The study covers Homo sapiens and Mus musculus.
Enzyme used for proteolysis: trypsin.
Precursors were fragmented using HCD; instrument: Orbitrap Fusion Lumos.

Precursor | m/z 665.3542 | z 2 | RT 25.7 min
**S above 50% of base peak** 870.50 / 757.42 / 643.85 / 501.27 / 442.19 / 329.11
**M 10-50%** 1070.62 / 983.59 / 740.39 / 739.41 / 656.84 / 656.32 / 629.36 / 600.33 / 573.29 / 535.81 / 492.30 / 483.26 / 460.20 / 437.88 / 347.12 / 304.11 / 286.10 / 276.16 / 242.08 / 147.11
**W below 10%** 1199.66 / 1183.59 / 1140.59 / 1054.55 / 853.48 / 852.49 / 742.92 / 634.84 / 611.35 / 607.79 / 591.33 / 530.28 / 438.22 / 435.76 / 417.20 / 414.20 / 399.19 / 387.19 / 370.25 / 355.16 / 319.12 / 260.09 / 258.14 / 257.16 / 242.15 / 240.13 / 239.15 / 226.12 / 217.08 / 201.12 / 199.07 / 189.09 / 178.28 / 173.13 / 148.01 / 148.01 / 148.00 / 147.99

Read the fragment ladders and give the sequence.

Precursor m/z = 665.3542, charge = 2+, neutral mass = 1328.694 Da.

Take water plus a proton (19.018) as the start and read the y series from the C-terminus:
y1 147.11: +128.09 = K
y2 276.16: +129.05 = E
y4 501.27: +225.11 = maybe P + Q; order not shown
y5 629.36: +128.09 = K
y6 757.42: +128.06 = Q
y7 870.50: +113.08 = L/I
y8 983.59: +113.09 = L/I
y9 1070.62: +87.03 = S
y10 1199.66: +129.04 = E
What remains between the final y ion and the whole peptide (MH+)? 130.04 = S with the terminal +43.01

b ladder from the N-terminus, baseline proton = 1.007:
b2 260.09: +259.08 = maybe C(+57.02) + V, or M + Q; order not shown
b3 347.12: +87.03 = S
b4 460.20: +113.08 = L/I
b5 573.29: +113.09 = L/I
b? 1054.55: +481.26 = a gap, left open
b? 1183.59: +129.04 = E
The gap from the last b ion to the whole peptide (MH+, less water) is 128.10, which corresponds to K

These steps get as far as [Carbamyl]-SESLLQK<gap 225.11>EK, leaving the gaps open. I and L are not distinguished.

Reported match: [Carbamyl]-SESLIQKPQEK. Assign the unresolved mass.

225.11: PQ, 225.111 by calculation
Peptide mass: 1328.694 Da (calculated).

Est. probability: 90%
Ion assignments: 147.11: y1 | 276.16: y2 | 501.27: y4 | 629.36: y5 | 757.42: y6 | 870.50: y7 | 435.76: y7++ | 983.59: y8 | 492.30: y8++ | 1070.62: y9 | 535.81: y9++ | 1199.66: y10 | 600.33: y10++ | 260.09: b2 | 347.12: b3 | 460.20: b4 | 573.29: b5 | 1054.55: b9 | 1183.59: b10 | 258.14: y2-H2O | 387.19: y3-NH3 | 483.26: y4-H2O | 611.35: y5-H2O | 739.41: y6-H2O | 740.39: y6-NH3 | 852.49: y7-H2O | 853.48: y7-NH3 | 591.33: y10-H2O++ | 242.08: b2-H2O | 329.11: b3-H2O | 442.19: b4-H2O | 319.12: a3 | 656.84: prec-NH3++ | 173.13: int SL-CO | 189.09: int ES-CO | 199.07: int ES-H2O | 201.12: int SL | 217.08: int ES | 226.12: int PQ | 242.15: int IQ | 257.16: int QK | 355.16: int PQE | 370.25: int IQK